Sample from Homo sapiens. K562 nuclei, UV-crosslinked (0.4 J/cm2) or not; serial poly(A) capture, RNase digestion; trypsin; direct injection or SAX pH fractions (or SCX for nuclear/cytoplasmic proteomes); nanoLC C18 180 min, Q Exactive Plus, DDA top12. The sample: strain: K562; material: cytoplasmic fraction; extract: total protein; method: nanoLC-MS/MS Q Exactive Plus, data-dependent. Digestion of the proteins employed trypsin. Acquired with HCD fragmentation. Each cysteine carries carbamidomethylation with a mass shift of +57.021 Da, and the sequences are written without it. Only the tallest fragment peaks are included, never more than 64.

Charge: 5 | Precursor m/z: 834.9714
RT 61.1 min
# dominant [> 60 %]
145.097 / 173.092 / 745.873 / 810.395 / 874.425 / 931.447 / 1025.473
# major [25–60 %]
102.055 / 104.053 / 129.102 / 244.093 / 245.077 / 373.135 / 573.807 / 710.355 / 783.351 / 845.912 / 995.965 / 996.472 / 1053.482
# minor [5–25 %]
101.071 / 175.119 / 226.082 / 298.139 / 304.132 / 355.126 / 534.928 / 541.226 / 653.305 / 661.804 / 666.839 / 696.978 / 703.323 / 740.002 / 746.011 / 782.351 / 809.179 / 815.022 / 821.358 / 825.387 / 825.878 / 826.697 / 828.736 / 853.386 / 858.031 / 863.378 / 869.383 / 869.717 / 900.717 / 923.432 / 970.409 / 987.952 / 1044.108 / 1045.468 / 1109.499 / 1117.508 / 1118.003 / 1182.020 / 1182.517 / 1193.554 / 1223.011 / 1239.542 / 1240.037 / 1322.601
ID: TAMSTPHVAEPAENEQDEQDENGAEASADLRADAMAKDR, 0.99
Modifications: none | Chemical formula: C166H264N52O70S2 | Explained intensity: 81% | Protein's organism: Homo sapiens | Observed mass: 4169.821 Da
Ions assigned:
- y1, 175.119
- y10^2+, 573.807
- y12^2+, 666.839
- y13^2+, 710.355
- y14^2+, 745.873
- y15^2+, 810.395
- y16^2+, 845.912
- y17^2+, 874.425
- y18^2+, 931.447
- y19^2+, 995.965
- y20^2+, 1053.482
- y21^2+, 1117.508
- y22^2+, 1182.020
- y23^2+, 1239.542
- y23^3+, 826.697
- y24^3+, 869.383
- b2, 173.092
- b3, 304.132
- b8, 825.387
- b10, 1025.473
- b12, 1193.554
- b13, 1322.601
- b13^2+, 661.804
- b15^2+, 783.351
- a2, 145.097
- int. EN-H2O, 226.082
- int. EN, 244.093
- int. DE, 245.077
- int. AEP, 298.139
- int. ENE-H2O, 355.126
- int. ENE, 373.135
- int. PAENE, 541.226
- immonium Q, 101.071
- immonium E, 102.055
- immonium M, 104.053
- y24^3+ 13C, 869.717
- y19^2+ 13C, 996.472
- y21^2+ 13C, 1118.003
- y22^2+ 13C, 1182.517
- y23^2+ 13C, 1240.037